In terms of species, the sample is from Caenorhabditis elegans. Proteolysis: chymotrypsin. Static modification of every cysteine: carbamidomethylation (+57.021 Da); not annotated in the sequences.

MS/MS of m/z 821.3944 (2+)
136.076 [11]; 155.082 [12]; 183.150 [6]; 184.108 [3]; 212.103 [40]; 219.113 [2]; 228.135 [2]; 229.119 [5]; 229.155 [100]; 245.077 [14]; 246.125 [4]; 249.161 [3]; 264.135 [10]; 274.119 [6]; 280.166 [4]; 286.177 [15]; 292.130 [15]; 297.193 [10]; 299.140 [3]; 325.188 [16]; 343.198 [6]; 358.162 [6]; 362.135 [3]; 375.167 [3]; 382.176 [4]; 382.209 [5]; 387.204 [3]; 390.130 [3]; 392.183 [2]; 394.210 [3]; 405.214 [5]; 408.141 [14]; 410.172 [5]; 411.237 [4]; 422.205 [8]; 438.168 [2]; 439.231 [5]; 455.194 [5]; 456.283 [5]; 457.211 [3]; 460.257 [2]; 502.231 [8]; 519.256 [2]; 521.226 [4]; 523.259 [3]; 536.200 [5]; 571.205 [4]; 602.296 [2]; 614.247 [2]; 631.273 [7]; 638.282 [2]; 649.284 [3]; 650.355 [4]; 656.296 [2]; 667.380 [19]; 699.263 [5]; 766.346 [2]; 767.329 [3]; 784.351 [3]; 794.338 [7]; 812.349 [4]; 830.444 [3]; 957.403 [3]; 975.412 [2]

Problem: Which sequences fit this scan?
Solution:
1. QYIDEYYPNIGGPL (0.99)

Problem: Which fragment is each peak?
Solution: 136.076 (imm(Y)), 155.082 (int. GP), 184.108 (int. PN-CO), 212.103 (int. PN), 228.135 (int. NI), 229.119 (int. ID), 229.155 (y2), 245.077 (int. DE), 264.135 (a2), 274.119 (b2-H2O), 286.177 (y3), 292.130 (b2), 325.188 (y4-H2O), 343.198 (y4), 358.162 (int. IDE), 375.167 (int. YPN), 382.209 (int. PNIG), 387.204 (b3-H2O), 390.130 (int. DEY-H2O), 392.183 (int. YID), 405.214 (b3), 408.141 (int. DEY), 439.231 (int. PNIGG), 456.283 (y5), 502.231 (b4-H2O), 521.226 (int. YIDE), 571.205 (int. DEYY), 631.273 (b5-H2O), 649.284 (b5), 650.355 (y7-NH3), 667.380 (y7), 784.351 (a6), 794.338 (b6-H2O), 812.349 (b6), 830.444 (y8), 957.403 (b7-H2O), 975.412 (b7)

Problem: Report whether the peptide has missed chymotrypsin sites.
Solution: 2 missed: after Y2 and Y6.

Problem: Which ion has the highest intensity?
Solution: At m/z 229.155: y2, corresponding to the last 2 residues (PL), charge 1+.

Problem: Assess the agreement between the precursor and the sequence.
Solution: A theoretical m/z of 821.3934 puts the error at +1.2 ppm.